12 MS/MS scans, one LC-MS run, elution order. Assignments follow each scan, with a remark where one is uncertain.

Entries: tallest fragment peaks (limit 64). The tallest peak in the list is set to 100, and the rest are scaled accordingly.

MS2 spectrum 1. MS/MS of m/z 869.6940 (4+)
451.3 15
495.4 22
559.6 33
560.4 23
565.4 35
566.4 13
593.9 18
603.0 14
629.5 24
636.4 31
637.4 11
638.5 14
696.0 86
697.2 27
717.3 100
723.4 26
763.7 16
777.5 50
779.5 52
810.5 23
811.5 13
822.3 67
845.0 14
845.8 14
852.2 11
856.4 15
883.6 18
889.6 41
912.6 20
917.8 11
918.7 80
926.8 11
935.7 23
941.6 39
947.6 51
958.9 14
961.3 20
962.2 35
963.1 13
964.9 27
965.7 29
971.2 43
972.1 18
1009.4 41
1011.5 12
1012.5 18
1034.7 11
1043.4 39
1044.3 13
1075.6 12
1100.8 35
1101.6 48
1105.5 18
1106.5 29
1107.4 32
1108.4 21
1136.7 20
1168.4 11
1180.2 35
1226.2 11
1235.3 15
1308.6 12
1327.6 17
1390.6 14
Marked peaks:
451.3,y(1)
495.4,b(6)(2+)
559.6,b(7)(2+)
565.4,y(2)
566.4,y(2) isotope
603.0,b(8)(2+)
636.4,y(3)
637.4,y(3) isotope
638.5,b(9)(2+)
696.0,b(10)(2+) or y(13)(3+)
717.3,b(13)(3+)
723.4,y(4)
777.5,b(11)(2+)
779.5,b(15)(3+)
810.5,y(5)
811.5,y(5) isotope
822.3,b(16)(3+)
889.6,b(18)(3+)
918.7,b(19)(3+)
947.6,b(20)(3+)
962.2,y(12)(2+)
971.2,b(21)(3+)
1009.4,b(22)(3+)
1012.5,y(7)
1043.4,y(13)(2+)
1100.8,y(14)(2+)
1136.7,y(15)(2+)
1168.4,b(15)(2+)
1180.2,y(16)(2+)
1308.6,y(18)(2+)
1327.6,y(10)
1390.6,b(10)
Assignment: (tmtpro)-AIAHYEQSADYYK(tmtpro)GEESN(deam)SSANK(tmtpro) - 0.90

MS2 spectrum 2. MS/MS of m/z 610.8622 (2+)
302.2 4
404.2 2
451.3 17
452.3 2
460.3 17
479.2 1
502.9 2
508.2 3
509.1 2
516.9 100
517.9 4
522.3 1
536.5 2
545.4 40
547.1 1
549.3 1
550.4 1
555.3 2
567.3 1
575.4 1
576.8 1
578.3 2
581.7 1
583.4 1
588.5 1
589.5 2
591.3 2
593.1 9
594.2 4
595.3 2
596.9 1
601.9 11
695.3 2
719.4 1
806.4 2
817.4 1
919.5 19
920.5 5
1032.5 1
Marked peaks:
302.2,y(3)
404.2,b(1)
601.9,prec-H2O(2+)
806.4,b(5)
919.5,b(6)
920.5,b(6) isotope
Assignment: (tmtpro)-VNNSSLIGL - 0.90

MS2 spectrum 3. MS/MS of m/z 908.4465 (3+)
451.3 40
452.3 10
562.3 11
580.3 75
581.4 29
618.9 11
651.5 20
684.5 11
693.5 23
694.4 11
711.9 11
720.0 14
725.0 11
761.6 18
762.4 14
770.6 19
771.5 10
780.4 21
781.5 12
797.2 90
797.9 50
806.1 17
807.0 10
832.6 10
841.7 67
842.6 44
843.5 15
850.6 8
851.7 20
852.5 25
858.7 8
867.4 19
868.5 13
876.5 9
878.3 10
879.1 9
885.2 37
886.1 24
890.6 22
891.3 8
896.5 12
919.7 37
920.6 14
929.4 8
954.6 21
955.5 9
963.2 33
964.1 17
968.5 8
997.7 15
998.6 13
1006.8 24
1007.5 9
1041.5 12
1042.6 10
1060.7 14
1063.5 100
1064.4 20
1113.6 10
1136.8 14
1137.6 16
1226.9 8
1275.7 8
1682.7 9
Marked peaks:
711.9,y(13)(2+)
832.6,y(15)(2+)
919.7,y(9)
920.6,y(9) isotope
929.4,b(5)
1060.7,b(15)(2+) or b(6)
1275.7,y(12)
Assignment: (tmtpro)-AFEYNMQIFNELDQ(deam)AGSTLAR - 0.25; else something else - 0.75

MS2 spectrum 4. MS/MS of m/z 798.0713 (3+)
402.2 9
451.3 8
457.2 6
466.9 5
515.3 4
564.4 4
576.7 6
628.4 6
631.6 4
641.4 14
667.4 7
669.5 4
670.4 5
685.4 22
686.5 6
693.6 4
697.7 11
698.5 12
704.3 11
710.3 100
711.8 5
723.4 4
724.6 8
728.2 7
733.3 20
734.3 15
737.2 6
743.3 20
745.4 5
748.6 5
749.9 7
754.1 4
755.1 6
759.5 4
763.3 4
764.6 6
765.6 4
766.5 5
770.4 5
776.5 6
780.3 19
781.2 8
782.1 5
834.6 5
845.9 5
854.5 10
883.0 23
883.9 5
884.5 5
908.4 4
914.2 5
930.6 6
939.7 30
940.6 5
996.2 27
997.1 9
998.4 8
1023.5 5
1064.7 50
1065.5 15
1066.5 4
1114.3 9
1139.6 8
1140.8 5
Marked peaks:
402.2,y(3)
515.3,y(4)
628.4,y(5)
641.4,b(8)(2+)
667.4,y(6)-H2O
685.4,y(6)
686.5,y(6) isotope
697.7,b(9)(2+)
854.5,b(12)(2+)
883.0,b(13)(2+)
884.5,y(8)
939.7,b(14)(2+)
996.2,b(15)(2+)
998.4,y(9)
1023.5,b(6)
1064.7,b(16)(2+)
1114.3,b(17)(2+)
Assignment: (tmtpro)-EAMQC(cam)VEELNAQGLLHVF - 0.90

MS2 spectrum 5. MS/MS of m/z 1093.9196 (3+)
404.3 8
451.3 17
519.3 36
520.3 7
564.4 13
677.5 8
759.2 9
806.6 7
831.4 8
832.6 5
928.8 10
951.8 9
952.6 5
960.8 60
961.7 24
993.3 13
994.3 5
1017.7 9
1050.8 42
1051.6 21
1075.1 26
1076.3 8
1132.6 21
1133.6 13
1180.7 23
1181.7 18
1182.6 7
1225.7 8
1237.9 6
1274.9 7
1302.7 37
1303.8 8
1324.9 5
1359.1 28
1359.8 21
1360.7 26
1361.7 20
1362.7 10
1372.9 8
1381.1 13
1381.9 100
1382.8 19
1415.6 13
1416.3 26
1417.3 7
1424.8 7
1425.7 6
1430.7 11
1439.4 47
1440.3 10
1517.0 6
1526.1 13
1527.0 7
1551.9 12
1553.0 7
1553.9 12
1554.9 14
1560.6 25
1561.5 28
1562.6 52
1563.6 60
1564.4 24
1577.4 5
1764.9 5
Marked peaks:
404.3,b(1)
451.3,y(1)
519.3,b(2)
520.3,b(2) isotope
564.4,y(2)
677.5,y(3)
759.2,b(10)(2+)
806.6,y(4)
831.4,b(5)
832.6,b(5) isotope
928.8,b(13)(2+)
960.8,y(13)(2+)
993.3,b(14)(2+)
1017.7,b(6)
1050.8,b(15)(2+)
1132.6,b(7)
1133.6,b(7) isotope
1180.7,y(7)
1181.7,y(7) isotope
1237.9,b(18)(2+)
1274.9,y(18)(2+)
1359.1,b(20)(2+)
1360.7,b(9)
1361.7,b(9) isotope
1381.1,y(20)(2+)
1415.6,b(21)(2+)
1424.8,y(9)
1425.7,y(9) isotope
1517.0,b(10)
1553.9,y(10)
1554.9,y(10) isotope
Assignment: (tmtpro)-VN(deam)NVVWDLDRPLEEDC(cam)TLELLK(tmtpro) - 0.85; else (tmtpro)-VNN(deam)VVWDLDRPLEEDC(cam)TLELLK(tmtpro) - 0.10

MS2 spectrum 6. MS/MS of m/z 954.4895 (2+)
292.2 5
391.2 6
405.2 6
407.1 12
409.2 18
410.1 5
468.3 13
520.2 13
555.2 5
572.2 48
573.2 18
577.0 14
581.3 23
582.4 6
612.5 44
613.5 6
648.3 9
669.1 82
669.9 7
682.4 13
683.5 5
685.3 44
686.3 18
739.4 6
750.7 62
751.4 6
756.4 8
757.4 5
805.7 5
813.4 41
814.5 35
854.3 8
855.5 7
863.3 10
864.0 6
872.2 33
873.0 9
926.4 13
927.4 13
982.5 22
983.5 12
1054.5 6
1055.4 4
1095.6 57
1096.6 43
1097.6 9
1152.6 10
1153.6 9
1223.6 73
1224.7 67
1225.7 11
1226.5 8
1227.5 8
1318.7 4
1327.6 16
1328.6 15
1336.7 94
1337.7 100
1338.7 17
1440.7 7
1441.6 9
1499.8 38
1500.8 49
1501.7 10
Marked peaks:
391.2,y(3)-H2O
409.2,y(3)
410.1,y(3) isotope
468.3,b(1)
555.2,y(4)-NH3
572.2,y(4)
573.2,y(4) isotope
581.3,b(2)
582.4,b(2) isotope
682.4,b(3)
683.5,b(3) isotope
685.3,y(5)
686.3,y(5) isotope
739.4,b(4)
756.4,y(6)
757.4,y(6) isotope
813.4,y(7)
854.3,b(5)
926.4,y(8)
982.5,b(6)
983.5,b(6) isotope
1054.5,y(9)
1055.4,y(9) isotope
1095.6,b(7)
1096.6,b(7) isotope
1152.6,b(8)
1153.6,b(8) isotope
1223.6,b(9)
1224.7,b(9) isotope
1318.7,b(10)-H2O
1327.6,y(12)
1328.6,y(12) isotope
1336.7,b(10)
1440.7,y(13)
1499.8,b(11)
Assignment: (tmtpro)-YITGDQLGALYQDF - 0.99

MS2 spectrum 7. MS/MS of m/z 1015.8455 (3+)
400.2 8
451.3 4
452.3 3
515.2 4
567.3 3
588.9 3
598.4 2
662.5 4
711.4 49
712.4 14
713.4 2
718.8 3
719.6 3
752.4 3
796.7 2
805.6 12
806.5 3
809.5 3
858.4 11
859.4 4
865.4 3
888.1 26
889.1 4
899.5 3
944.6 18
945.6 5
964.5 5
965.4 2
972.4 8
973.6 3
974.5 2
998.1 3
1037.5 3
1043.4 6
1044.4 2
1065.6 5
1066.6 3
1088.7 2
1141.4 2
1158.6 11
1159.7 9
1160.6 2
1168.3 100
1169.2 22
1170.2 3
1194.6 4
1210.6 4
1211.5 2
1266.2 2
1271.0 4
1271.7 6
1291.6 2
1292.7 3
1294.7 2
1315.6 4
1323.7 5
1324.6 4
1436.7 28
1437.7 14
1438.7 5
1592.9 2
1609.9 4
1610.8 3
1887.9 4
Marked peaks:
400.2,y(3)
452.3,b(1)
515.2,y(4)
711.4,y(6)
712.4,y(6) isotope
805.6,y(14)(2+)
858.4,y(7)
859.4,y(7) isotope
865.4,b(4)
888.1,b(12)(2+)
944.6,b(13)(2+)
964.5,b(5)
965.4,b(5) isotope
972.4,y(8)
1043.4,y(9)
1044.4,y(9) isotope
1065.6,b(6)
1066.6,b(6) isotope
1158.6,y(10)
1159.7,y(10) isotope
1168.3,b(17)(2+)
1194.6,b(7)
1266.2,b(19)(2+)
1271.7,y(11)
1436.7,b(9)
1437.7,b(9) isotope
1609.9,y(14)
1610.8,y(14) isotope
1887.9,b(13)
Assignment: (tmtpro)-M(ox)YSYVTEELPQLIN(deam)ANFPVDPQR - 0.75; else (tmtpro)-M(ox)YSYVTEELPQLINAN(deam)FPVDPQR - 0.10

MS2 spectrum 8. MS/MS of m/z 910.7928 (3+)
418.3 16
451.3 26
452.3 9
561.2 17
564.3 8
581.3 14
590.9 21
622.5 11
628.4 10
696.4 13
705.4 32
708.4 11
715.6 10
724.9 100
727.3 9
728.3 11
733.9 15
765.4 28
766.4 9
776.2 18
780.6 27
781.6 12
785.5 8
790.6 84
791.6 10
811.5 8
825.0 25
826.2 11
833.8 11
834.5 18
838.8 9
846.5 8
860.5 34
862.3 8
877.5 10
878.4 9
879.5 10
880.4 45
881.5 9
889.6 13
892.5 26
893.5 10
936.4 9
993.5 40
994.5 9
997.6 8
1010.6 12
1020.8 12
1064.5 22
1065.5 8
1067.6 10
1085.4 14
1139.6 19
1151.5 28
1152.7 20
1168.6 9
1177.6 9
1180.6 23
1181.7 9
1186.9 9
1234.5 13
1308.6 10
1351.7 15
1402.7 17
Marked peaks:
418.3,b(1)
561.2,y(5)
581.3,b(2)
705.4,b(9)(2+)
708.4,y(6)
765.4,y(7)
766.4,y(7) isotope
776.2,y(15)(2+)
790.6,b(11)(2+)
825.0,b(12)-H2O(2+)
860.5,b(13)-H2O(2+)
862.3,y(8)-H2O
880.4,y(8)
881.5,y(8) isotope
993.5,y(9)
994.5,y(9) isotope
1064.5,y(10)
1065.5,y(10) isotope
1067.6,b(6)
1151.5,y(11)
1152.7,y(11) isotope
1177.6,b(19)-H2O(2+)
1180.6,b(7)
1181.7,b(7) isotope
1186.9,b(19)(2+)
1308.6,b(8)
Assignment: (tmtpro)-IYPEEMIQTGISAIDGM(ox)N(deam)SIAR - 0.90

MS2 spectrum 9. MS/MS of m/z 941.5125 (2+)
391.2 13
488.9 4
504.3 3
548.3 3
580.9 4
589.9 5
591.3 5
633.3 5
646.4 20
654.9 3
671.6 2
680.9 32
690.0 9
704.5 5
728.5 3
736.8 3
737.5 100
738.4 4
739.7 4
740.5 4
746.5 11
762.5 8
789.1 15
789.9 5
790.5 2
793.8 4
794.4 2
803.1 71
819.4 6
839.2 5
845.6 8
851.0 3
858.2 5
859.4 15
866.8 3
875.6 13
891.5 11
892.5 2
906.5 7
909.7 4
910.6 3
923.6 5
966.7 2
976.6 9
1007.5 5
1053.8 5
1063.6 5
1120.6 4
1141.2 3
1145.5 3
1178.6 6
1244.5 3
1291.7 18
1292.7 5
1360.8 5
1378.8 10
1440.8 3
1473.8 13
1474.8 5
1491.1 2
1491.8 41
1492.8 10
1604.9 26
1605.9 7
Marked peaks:
391.2,y(3)
504.3,y(4)
591.3,y(5)
633.3,b(3)
704.5,y(6)
762.5,b(4)
819.4,y(7)
875.6,b(5)
906.5,y(8)
976.6,b(6)
1007.5,y(9)
1063.6,b(7)
1120.6,y(10)
1178.6,b(8)
1291.7,b(9)
1292.7,b(9) isotope
1360.8,b(10)-H2O
1378.8,b(10)
1473.8,b(11)-H2O
1491.8,b(11)
1492.8,b(11) isotope
1604.9,b(12)
1605.9,b(12) isotope
Assignment: (tmtpro)-QSLELTSDLSILQM - 0.99

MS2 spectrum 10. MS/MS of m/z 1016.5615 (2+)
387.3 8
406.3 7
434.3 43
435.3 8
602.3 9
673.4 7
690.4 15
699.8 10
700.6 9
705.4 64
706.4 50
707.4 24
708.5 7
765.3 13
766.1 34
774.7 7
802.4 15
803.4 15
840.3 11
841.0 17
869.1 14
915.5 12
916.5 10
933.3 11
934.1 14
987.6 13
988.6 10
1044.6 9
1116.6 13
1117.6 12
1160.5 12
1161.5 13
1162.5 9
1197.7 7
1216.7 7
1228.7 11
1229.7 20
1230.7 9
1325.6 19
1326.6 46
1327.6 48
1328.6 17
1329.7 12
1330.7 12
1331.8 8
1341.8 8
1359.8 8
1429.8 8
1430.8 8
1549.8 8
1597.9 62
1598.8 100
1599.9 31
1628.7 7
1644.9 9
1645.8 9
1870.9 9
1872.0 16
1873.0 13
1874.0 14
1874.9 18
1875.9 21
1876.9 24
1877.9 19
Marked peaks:
387.3,y(3)
406.3,a(1)
434.3,b(1)
435.3,b(1) isotope
602.3,b(3)
690.4,y(6)
802.4,b(5)
803.4,y(7)
915.5,b(6)
916.5,y(8)
987.6,y(9)
988.6,y(9) isotope
1044.6,b(7)
1116.6,y(10)
1228.7,b(9)
1229.7,y(11)
1230.7,y(11) isotope
1429.8,y(13)
1430.8,y(13) isotope
1597.9,y(15)
1644.9,b(13)
1645.8,b(13) isotope
Assignment: (tmtpro)-EPAAEIEALLGMDLVR picked at isotope +1 - 0.99

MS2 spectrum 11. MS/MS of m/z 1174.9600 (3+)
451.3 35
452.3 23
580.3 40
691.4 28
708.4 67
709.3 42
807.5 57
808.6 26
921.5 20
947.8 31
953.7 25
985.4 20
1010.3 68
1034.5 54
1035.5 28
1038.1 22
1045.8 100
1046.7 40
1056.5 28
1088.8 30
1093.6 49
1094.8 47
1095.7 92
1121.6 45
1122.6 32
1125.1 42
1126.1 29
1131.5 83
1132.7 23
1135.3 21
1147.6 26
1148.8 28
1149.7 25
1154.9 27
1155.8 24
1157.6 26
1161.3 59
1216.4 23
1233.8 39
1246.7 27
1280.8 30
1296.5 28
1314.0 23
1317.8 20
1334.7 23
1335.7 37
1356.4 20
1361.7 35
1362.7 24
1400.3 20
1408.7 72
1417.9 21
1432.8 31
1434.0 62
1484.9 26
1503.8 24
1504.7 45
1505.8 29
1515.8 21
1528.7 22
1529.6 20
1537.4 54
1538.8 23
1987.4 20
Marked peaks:
451.3,y(1)
580.3,y(2)
691.4,y(3)-NH3
708.4,y(3)
807.5,y(4)
808.6,y(4) isotope
953.7,b(15)(2+)
1010.3,b(16)(2+) or y(16)(2+)
1034.5,b(6)
1035.5,b(6) isotope
1045.8,b(17)(2+)
1093.6,y(6)
1121.6,b(19)-H2O(2+)
1147.6,y(7)-NH3
1233.8,b(8)
1246.7,y(8)-NH3
1317.8,y(9)-NH3
1334.7,y(9)
1361.7,b(9)
1362.7,b(9) isotope
1408.7,b(24)(2+)
1432.8,b(10)
1434.0,y(10)
1503.8,b(11)
1504.7,y(11)
1505.8,y(11) isotope
Assignment: (tmtpro)-ELQEMVQAQAASGEELAVAVAER(cit)VQEK(tmtpro) - 0.95

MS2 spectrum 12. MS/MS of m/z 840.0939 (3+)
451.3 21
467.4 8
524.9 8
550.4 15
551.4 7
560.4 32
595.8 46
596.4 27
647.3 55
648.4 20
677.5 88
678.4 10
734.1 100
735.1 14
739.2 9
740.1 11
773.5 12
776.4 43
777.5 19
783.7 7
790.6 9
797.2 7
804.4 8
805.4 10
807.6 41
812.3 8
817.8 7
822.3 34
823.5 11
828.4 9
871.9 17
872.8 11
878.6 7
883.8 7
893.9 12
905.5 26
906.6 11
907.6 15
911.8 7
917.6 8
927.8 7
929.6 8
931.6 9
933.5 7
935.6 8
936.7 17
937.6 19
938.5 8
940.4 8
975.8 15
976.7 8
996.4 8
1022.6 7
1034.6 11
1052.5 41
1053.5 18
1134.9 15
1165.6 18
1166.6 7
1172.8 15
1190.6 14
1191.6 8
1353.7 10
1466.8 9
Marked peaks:
550.4,y(4) or b(3)
560.4,b(10)(2+)
595.8,b(11)(2+)
647.3,y(5)
648.4,y(5) isotope
677.5,b(12)(2+)
734.1,b(13)(2+)
776.4,y(6)
805.4,b(6)
807.6,b(14)(2+)
871.9,b(15)(2+)
905.5,y(7)
906.6,y(7) isotope
933.5,b(8)
936.7,b(16)(2+)
1034.6,y(8)-H2O
1052.5,y(8)
1053.5,y(8) isotope
1165.6,y(9)
1166.6,y(9) isotope
1172.8,b(20)(2+)
1190.6,b(11)
1191.6,b(11) isotope
1353.7,b(12)
1466.8,b(13)
Assignment: (tmtpro)-MGGLAAGADAAYIFEEPFDIR - 0.99

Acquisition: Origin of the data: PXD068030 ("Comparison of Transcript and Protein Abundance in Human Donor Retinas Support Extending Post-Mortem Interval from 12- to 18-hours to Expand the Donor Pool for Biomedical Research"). Organism of origin: Homo sapiens. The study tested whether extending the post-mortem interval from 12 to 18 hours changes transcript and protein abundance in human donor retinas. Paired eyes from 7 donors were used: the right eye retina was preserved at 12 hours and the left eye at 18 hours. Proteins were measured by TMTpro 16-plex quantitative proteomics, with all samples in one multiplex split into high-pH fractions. Experimental condition: material: retina (macular punch inferior to fovea); mixed in multiplex: post-mortem interval 12 h and 18 h, 7 donors; fraction: high pH fraction 25% acetonitrile. Proteolytic enzyme: trypsin. Instrument used: Orbitrap Eclipse. Fragmentation used: CID. The fragment scans are low resolution (about ±0.5 m/z).